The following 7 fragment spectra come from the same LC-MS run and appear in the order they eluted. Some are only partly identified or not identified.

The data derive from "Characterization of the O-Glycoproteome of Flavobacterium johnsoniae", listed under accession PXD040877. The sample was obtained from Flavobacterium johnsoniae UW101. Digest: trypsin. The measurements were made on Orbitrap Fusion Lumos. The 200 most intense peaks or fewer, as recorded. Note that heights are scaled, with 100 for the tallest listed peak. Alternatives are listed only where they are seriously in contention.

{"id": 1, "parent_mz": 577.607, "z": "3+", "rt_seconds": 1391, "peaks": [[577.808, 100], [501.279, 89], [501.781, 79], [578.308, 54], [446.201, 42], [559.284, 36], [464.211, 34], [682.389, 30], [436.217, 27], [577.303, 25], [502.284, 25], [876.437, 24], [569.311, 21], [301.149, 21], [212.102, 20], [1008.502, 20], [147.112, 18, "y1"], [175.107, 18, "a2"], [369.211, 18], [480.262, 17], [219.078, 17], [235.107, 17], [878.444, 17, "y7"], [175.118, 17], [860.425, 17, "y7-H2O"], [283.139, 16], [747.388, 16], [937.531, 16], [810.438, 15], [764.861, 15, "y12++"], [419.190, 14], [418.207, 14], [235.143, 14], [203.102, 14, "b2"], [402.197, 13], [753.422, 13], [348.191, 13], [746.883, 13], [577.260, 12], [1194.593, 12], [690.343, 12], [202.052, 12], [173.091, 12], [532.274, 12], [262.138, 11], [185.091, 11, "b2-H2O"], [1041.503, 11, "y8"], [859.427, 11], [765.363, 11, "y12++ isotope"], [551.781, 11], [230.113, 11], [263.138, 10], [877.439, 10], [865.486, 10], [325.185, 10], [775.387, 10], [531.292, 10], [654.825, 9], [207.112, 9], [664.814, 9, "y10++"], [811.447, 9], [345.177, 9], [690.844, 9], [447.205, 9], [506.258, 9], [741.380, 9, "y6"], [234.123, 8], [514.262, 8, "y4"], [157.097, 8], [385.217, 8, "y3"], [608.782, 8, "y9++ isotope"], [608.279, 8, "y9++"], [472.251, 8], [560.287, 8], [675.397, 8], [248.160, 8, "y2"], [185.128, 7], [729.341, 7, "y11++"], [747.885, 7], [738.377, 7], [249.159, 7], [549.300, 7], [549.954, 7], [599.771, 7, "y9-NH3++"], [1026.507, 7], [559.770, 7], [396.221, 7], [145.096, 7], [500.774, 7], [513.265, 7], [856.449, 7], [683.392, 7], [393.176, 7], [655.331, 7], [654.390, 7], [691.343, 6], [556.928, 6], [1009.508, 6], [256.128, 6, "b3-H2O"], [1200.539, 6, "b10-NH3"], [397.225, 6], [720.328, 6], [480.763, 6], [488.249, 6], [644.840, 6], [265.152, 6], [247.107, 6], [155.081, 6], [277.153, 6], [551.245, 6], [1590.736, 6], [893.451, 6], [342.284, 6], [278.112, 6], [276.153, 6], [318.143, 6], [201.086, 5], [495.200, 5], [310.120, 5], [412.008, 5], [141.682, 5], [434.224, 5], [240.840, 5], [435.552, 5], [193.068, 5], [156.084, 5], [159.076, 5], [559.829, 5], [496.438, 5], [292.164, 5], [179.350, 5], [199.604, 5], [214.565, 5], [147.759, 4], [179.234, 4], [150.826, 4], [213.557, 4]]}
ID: TTAELC[Propionamide]YHNLEHTK
Confidence in the match: good
Mods: propionamide on C6 | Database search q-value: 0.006

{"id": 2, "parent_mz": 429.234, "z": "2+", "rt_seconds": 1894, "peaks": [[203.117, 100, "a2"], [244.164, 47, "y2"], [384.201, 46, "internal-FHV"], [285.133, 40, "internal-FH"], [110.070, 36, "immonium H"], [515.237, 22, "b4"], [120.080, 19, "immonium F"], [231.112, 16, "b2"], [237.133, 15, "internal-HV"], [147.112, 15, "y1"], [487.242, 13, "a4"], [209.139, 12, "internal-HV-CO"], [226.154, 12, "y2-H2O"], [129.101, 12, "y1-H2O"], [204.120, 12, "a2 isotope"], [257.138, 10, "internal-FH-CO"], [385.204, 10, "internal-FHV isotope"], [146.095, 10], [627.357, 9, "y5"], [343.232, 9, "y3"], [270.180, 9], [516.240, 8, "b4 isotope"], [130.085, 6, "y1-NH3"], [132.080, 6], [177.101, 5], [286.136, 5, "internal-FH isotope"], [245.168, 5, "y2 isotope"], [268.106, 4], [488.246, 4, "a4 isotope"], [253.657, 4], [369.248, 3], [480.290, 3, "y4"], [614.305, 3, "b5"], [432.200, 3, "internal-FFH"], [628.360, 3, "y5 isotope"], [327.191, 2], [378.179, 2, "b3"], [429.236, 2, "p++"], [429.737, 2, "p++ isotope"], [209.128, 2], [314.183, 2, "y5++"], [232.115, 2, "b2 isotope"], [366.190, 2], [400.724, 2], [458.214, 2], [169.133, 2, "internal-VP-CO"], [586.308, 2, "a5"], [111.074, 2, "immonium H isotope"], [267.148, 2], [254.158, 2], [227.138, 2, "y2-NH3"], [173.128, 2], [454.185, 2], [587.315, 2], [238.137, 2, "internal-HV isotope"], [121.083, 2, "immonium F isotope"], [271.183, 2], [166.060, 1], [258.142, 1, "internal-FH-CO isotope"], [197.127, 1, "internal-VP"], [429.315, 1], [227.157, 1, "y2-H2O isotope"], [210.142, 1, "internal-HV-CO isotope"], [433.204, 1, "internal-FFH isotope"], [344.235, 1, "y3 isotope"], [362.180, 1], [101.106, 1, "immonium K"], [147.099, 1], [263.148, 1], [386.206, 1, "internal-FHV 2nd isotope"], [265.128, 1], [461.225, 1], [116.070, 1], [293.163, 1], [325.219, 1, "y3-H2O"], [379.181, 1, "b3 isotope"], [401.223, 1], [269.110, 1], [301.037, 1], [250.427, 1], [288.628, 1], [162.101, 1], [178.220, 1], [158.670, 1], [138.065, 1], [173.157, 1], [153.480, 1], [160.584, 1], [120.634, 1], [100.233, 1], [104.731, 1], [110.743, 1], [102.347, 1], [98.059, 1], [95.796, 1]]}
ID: [Delta:H(2)C(2)]-GFFHVPK
Confidence in the match: fair

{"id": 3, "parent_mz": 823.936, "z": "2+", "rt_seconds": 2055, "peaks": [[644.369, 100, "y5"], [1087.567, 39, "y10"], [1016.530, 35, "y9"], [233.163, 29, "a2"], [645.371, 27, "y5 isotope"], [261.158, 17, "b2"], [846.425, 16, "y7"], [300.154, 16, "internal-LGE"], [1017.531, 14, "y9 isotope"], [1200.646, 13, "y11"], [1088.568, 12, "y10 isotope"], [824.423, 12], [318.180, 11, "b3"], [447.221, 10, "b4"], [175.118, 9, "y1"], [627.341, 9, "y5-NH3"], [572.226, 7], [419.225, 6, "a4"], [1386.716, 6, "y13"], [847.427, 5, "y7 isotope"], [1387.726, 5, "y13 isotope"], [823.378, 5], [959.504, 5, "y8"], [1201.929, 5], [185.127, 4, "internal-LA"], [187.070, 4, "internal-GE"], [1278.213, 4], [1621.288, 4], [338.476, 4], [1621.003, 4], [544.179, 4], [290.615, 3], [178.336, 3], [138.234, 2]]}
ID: FLGELAGISDPE[Methyl]TKR
Confidence in the match: good
Mods: methylation on E12 | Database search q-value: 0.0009

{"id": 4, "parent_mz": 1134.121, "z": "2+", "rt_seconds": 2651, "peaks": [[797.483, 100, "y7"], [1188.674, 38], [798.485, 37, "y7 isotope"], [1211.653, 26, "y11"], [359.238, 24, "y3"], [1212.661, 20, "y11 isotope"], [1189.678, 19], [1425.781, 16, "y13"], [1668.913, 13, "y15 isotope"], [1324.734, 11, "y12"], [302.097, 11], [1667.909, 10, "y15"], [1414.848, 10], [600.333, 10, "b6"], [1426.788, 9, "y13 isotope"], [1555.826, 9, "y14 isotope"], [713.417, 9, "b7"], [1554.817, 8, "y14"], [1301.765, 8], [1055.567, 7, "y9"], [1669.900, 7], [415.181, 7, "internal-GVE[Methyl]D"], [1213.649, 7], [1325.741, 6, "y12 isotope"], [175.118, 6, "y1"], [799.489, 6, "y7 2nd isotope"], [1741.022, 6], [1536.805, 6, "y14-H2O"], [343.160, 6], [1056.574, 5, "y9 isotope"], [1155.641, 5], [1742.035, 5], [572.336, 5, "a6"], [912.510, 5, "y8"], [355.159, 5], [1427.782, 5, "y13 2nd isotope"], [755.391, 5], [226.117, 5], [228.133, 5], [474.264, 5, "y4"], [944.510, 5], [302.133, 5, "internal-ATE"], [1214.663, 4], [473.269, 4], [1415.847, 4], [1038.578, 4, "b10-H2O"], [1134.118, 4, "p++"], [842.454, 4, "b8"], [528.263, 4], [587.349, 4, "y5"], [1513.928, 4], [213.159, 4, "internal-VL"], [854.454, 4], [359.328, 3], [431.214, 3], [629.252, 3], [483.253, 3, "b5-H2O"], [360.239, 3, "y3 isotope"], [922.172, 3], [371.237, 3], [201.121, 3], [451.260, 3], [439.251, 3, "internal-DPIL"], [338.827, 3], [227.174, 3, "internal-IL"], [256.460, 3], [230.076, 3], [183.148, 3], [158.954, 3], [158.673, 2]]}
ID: KAATEVLETLGVE[Methyl]DPILDIAR
Confidence in the match: good
Mods: methylation on E13 | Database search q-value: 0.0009

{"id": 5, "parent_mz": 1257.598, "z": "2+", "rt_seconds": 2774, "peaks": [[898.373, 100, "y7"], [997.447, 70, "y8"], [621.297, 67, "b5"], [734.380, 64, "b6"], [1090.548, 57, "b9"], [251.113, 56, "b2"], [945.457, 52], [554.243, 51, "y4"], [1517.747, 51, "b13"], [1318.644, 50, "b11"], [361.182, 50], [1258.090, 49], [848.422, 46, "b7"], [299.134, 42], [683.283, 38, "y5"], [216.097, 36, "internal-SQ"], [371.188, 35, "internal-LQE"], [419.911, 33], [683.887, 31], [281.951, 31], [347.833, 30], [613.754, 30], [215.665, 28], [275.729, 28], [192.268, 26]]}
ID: [Delta:H(2)C(2)]-HSLQELNELLDQAVSQEDYEK
Confidence in the match: tentative

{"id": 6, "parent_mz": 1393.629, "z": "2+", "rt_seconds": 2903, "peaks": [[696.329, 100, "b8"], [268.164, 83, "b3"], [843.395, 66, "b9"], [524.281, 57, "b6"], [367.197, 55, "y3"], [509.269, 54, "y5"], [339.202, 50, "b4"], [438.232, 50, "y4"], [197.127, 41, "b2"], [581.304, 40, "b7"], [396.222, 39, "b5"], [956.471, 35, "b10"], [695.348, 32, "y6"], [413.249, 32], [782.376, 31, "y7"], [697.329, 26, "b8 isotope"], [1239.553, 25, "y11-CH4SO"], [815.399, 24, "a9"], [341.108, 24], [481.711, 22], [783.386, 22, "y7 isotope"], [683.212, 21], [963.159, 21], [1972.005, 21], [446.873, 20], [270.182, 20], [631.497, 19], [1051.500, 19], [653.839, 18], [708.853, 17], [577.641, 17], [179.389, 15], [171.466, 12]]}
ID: [Delta:H(2)C(2)]-LGAAGQGDFLAQADAAGM[Oxidation]MWSWAAGYK
Confidence in the match: tentative
Other candidates: [Delta:H(2)C(2)]-LGAAGQGDFLAQADAAGMM[Oxidation]WSWAAGYK (tentative); [Delta:H(2)C(2)]-LGAAGQGDFLAQADAAGMMW[Oxidation]SWAAGYK (speculative)

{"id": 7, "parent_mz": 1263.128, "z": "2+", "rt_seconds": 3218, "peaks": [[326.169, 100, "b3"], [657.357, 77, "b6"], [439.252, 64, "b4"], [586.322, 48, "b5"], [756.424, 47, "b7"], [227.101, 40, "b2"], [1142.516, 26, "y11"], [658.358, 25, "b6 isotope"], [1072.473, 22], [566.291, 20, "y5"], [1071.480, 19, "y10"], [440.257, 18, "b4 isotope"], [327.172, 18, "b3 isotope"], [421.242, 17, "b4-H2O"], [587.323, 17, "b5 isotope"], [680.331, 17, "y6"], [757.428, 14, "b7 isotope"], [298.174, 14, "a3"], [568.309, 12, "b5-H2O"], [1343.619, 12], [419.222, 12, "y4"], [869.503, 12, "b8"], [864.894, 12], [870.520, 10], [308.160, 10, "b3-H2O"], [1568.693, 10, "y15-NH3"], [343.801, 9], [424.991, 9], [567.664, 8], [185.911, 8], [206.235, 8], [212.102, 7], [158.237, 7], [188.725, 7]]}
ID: [Delta:H(2)C(2)]-EAVLFAVLANETVAGGNYNFGSQK
Confidence in the match: good
Mods: an acetaldehyde adduct on the N-terminus | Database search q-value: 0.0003